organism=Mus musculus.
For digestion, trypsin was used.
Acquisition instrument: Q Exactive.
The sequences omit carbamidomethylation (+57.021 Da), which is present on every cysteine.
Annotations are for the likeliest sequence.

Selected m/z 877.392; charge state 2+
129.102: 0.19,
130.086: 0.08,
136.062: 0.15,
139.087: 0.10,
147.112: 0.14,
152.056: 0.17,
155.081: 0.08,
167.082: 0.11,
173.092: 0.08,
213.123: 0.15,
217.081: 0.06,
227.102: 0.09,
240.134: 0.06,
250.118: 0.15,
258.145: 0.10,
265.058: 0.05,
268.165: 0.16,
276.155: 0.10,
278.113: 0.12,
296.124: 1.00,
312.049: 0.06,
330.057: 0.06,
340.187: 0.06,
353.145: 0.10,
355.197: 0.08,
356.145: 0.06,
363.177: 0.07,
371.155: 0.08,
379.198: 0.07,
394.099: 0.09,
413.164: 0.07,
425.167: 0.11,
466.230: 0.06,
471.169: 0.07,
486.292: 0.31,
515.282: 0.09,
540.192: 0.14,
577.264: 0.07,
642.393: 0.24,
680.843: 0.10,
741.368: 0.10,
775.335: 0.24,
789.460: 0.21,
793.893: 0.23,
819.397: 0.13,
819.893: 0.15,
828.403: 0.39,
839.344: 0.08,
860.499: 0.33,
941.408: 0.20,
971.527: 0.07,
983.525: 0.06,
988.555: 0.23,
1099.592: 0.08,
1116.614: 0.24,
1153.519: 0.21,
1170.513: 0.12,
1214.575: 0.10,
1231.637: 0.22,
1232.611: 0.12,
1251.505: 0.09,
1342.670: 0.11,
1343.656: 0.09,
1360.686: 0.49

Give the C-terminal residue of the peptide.
Lysine (K)

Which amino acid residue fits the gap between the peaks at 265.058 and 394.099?
Delta = 129.041; match: glutamate (E) (residue mass 129.043).

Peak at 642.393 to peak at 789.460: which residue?
That is a gap of 147.067, so it matches phenylalanine (F) (residue mass 147.068).

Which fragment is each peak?
147.112: y1, 276.155: y2, 486.292: y4, 642.393: y5, 789.460: y6, 860.499: y7, 988.555: y8, 1116.614: y9, 1231.637: y10, 1360.686: y11, 680.843: y11++, 793.893: y13++, 265.058: b2, 394.099: b3, 129.102: y1-H2O, 130.086: y1-NH3, 258.145: y2-H2O, 971.527: y8-NH3, 1099.592: y9-NH3, 1342.670: y11-H2O, 1343.656: y11-NH3, 167.082: b2-H3PO4, 296.124: b3-H3PO4, 425.167: b4-H3PO4, 540.192: b5-H3PO4, 1170.513: b10-H3PO4, 828.403: prec-H3PO4++, 227.102: internal PE, 340.187: internal PLE, 356.145: internal PEE, 471.169: internal PEED

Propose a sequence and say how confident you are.
S[Phospho]PEEDQQAFRPLEK, 99%

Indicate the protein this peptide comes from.
Nestin (Nes, Q6P5H2), residues 688 to 701.

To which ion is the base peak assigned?
m/z 296.124 is identified as b3-H3PO4, representing the first 3 residues (SPE), charge 1+ after loss of phosphoric acid.

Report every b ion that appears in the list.
b2 and b3.